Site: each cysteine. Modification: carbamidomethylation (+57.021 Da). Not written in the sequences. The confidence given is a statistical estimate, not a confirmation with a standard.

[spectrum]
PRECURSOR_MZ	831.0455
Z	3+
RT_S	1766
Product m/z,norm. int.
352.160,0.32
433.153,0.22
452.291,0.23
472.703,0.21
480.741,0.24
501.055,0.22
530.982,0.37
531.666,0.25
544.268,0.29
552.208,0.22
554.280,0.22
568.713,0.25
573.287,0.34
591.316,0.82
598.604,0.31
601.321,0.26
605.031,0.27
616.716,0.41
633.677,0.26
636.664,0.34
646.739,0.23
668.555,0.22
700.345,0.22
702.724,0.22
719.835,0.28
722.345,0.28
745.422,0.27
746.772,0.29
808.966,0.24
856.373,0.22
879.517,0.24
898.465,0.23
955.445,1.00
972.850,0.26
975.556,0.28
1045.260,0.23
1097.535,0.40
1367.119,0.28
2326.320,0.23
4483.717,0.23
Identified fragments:
- 591.32: y5
- 722.35: y6 +M
- 1097.54: y9 +VEF
Leading candidate: FADTDTPEVAAEFVEFMLSSER
Probability correct: 0.60

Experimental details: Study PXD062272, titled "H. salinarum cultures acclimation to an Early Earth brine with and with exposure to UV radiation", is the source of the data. Sample organism: Halobacterium salinarum NRC-1. Recorded for this sample: strain: NRC-1; material: cell envelope extract; extract: cell envelope proteins, tryptic digest. The digestion used trypsin. Run on maXis.